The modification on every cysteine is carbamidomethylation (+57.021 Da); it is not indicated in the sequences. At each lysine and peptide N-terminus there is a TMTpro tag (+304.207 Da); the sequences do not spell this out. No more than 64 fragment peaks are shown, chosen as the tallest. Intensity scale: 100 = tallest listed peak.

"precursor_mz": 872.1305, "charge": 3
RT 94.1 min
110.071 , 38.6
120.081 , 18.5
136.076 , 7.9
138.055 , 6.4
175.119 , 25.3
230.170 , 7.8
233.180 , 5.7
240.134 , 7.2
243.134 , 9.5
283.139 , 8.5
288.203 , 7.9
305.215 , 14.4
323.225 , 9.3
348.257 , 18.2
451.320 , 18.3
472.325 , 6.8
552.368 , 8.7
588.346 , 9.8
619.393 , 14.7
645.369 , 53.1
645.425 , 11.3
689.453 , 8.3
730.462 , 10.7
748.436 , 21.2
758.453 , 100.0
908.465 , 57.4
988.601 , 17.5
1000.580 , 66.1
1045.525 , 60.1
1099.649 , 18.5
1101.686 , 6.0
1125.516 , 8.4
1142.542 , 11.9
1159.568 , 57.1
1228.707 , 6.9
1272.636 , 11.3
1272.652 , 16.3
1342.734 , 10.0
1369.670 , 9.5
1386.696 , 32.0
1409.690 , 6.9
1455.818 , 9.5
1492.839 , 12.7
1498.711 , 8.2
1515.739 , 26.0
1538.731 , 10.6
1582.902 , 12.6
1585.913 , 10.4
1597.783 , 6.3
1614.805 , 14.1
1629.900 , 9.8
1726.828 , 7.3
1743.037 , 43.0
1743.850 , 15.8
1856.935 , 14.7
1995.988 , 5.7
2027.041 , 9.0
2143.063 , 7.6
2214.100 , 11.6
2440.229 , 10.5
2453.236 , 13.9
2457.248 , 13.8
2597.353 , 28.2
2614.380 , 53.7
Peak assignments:
m/z 175.119: y1
m/z 288.203: y2
m/z 472.325: y4
m/z 619.393: y5
m/z 748.436: y6
m/z 908.465: y7
m/z 1045.525: y8
m/z 1159.568: y9
m/z 1272.652: y10
m/z 1386.696: y11
m/z 1515.739: y12
m/z 1614.805: y13
m/z 1743.850: y14
m/z 1856.935: y15
m/z 2027.041: y17
m/z 588.346: b2
m/z 645.369: b3
m/z 758.453: b4
m/z 1000.580: b6
m/z 1099.649: b7
m/z 1342.734: b9
m/z 1455.818: b10
m/z 1995.988: b14
m/z 2143.063: b15
m/z 2214.100: b16
m/z 1142.542: y9-NH3
m/z 1369.670: y11-NH3
m/z 1498.711: y12-NH3
m/z 1597.783: y13-NH3
m/z 1726.828: y14-NH3
m/z 730.462: a4
m/z 2614.380: precursor
m/z 243.134: int(IE)
m/z 110.071: immonium H
m/z 120.081: immonium F
m/z 305.215: cleaved tag
Potential peptides:
* PWGIIEVENLNHCEFALLR, probability 0.99
Precursor mass error: -0.1 ppm | Matched intensity: 72% | Backbone bonds with an ion: 17 of 18 | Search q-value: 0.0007 | Precursor neutral mass: 2613.370 Da

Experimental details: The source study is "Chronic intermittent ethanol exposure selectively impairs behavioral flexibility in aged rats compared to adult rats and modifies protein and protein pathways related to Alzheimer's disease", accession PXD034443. Taxonomy: Rattus norvegicus. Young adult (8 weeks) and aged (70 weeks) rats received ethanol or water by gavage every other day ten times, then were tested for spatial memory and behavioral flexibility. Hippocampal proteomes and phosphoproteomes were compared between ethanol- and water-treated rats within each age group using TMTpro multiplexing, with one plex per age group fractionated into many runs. Recorded for this sample: material: hippocampus; time: aged (70 weeks old at start); tmt mix: ethanol gavage and water gavage rats; fraction: 8. Proteins were proteolysed with trypsin. These spectra were measured on Q Exactive HF.